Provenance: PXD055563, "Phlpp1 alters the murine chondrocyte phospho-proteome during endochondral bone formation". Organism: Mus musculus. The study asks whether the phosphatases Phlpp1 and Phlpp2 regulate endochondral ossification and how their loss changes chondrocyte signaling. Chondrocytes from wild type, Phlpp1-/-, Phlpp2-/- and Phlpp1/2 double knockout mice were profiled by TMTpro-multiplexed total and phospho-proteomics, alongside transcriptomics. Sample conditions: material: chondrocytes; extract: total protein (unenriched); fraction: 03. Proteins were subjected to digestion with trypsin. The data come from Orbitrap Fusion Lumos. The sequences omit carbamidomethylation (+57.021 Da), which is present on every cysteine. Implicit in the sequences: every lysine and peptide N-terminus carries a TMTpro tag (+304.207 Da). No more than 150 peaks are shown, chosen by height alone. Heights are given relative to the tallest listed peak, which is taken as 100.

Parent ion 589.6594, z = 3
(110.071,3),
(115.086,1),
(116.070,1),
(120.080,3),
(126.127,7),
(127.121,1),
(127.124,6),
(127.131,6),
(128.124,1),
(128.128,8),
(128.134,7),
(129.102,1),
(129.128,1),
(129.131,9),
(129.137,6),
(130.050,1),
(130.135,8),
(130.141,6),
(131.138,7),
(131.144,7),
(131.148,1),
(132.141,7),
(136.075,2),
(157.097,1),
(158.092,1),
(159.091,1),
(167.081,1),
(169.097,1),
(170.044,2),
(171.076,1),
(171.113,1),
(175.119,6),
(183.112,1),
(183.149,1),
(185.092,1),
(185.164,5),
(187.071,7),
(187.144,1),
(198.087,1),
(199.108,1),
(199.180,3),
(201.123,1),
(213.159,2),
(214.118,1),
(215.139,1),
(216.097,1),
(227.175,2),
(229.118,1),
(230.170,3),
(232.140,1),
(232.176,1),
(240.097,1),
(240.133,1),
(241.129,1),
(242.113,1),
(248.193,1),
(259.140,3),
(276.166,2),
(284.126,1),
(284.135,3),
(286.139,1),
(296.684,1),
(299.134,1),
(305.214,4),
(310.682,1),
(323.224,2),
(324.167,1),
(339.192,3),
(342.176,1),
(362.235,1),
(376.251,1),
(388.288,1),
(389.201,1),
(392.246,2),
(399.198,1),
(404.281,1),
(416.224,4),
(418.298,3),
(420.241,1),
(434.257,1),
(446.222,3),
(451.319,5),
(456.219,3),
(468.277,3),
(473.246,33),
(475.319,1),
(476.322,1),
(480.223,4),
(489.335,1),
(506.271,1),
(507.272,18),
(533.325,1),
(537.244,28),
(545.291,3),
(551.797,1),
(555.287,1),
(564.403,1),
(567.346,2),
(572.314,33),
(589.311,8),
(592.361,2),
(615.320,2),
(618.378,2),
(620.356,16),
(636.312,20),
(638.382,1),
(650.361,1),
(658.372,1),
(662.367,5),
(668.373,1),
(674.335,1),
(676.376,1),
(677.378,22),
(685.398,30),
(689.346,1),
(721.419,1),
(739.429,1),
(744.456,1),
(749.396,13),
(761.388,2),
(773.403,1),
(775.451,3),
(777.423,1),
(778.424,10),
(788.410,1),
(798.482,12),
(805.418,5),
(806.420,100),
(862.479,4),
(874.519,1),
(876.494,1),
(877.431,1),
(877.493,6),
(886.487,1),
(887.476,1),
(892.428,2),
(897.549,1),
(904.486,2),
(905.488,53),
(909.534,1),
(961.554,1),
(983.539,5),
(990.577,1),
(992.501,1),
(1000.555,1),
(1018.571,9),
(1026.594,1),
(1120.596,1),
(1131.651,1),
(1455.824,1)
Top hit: SDIGEVILVGGM(+15.99)TR
Reliability: 99%
Modifications: oxidation on M12; Elemental formula: C69[13C]7H132N18[15N]2O25S; Monoisotopic mass: 1765.9569 Da; Matched intensity: 82%; Source protein: Stress-70 protein, mitochondrial (Hspa9, P38647); Location: 378-391; Protein's organism: Mus musculus; Observed mass: 1765.956 Da; Order not shown by the fragments: G11-M12
Labelled peaks:
806.420  b5
905.488  b6
473.246  y5-CH4SO
572.314  y6-CH4SO
685.398  y7-CH4SO
537.244  y5
677.378  b4
636.312  y6
507.272  b2
620.356  b3
749.396  y7
798.482  y8-CH4SO
778.424  a5
1018.571  b7
129.131  tag reporter
130.135  tag reporter
128.128  tag reporter
132.141  tag reporter
131.138  tag reporter
187.071  int(GE)
126.127  tag reporter
128.134  tag reporter
131.144  tag reporter
130.141  tag reporter
129.137  tag reporter
127.124  tag reporter
175.119  y1
877.493  a6
127.131  tag reporter
185.164  int(VI-CO)
416.224  y4-CH4SO
862.479  y8
480.223  y4
305.214  intact tag
259.140  y2-NH3
199.180  int(IL-CO)
276.166  y2
392.246  b1
227.175  int(IL)
213.159  int(VI)
592.361  a3
158.092  y1-NH3
897.549  y9-CH4SO
229.118  int(DI)
286.139  int(DIG)
788.410  b5-H2O
201.123  int(DI-CO)
990.577  a7
887.476  b6-H2O
1131.651  b8
157.097  int(VG)
129.102  int(VG-CO)
214.118  int(VGG)
129.128  tag reporter
961.554  y9
131.148  tag reporter
171.113  int(IG)
128.124  tag reporter
1000.555  b7-H2O
127.121  tag reporter
1026.594  y10-CH4SO
Likely co-fragmented peptide: YVATLGVEVHPLVFHTNR (4+), giving b2 567.346, b3 638.382, y5 674.335, b4 739.429, y6 773.403, y7 886.487, b6 909.534, y8 983.539, y9 1120.596